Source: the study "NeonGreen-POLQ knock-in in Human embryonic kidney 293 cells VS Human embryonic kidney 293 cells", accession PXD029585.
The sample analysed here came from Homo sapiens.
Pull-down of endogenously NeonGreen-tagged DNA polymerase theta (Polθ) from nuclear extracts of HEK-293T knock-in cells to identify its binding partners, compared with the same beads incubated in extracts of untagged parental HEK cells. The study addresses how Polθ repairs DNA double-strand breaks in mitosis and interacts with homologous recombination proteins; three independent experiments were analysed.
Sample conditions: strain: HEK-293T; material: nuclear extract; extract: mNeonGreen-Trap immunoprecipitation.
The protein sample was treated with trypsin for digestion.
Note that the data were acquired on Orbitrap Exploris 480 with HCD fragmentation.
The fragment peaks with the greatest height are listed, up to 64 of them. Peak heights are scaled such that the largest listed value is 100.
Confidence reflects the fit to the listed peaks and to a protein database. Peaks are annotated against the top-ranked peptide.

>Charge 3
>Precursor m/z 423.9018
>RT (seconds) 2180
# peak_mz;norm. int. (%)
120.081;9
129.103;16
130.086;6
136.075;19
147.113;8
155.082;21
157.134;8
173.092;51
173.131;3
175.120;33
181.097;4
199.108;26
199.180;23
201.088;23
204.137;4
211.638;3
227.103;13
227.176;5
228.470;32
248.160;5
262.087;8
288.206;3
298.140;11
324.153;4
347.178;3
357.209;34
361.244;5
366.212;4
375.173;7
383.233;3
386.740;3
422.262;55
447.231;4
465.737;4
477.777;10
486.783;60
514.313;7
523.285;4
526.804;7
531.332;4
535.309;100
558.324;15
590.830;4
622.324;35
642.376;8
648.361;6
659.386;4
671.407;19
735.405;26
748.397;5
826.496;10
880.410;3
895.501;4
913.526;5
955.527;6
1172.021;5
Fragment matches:
a2 173.092
y1 175.120
EP-CO internal 199.108
b2 201.088
EP internal 227.103
b3 298.140
y9³⁺ 357.209
y6²⁺ 386.740
y7²⁺ 422.262
y8-H2O²⁺ 477.777
y8²⁺ 486.783
y4-NH3 514.313
y9-NH3²⁺ 526.804
y4 531.332
y9²⁺ 535.309
y10-H2O²⁺ 590.830
y5-NH3 642.376
y5 659.386
y7-NH3 826.496
y8-NH3 955.527
Rank 1: AEPEALQSLRR
Confidence in the match: high, 99%
PTMs: none
Monoisotopic mass: 1268.6837 Da
Share of listed intensity explained: 58%
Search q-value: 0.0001
Source protein: MSL complex subunit 3 (MSL3, Q8N5Y2)
Residues: 340-350
Organism: Homo sapiens
Measured neutral mass: 1268.684 Da
Order not shown by the fragments: A1-E2, S8-R10